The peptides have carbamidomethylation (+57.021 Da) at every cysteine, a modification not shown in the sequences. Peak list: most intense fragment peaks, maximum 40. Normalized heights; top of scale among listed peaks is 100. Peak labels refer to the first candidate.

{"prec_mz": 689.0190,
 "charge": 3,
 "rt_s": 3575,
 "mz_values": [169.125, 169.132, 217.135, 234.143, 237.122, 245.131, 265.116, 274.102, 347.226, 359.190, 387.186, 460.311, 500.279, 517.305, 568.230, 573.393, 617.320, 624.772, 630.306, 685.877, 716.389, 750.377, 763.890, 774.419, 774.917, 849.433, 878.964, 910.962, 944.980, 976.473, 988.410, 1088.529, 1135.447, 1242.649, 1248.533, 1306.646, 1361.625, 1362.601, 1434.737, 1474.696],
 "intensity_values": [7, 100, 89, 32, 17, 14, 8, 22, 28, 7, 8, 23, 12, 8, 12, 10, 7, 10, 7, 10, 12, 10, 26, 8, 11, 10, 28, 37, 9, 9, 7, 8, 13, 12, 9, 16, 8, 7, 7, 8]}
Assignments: none
ID: no confident match

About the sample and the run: Protease: trypsin. Instrument used: Orbitrap Fusion Lumos. Fragmentation used: HCD.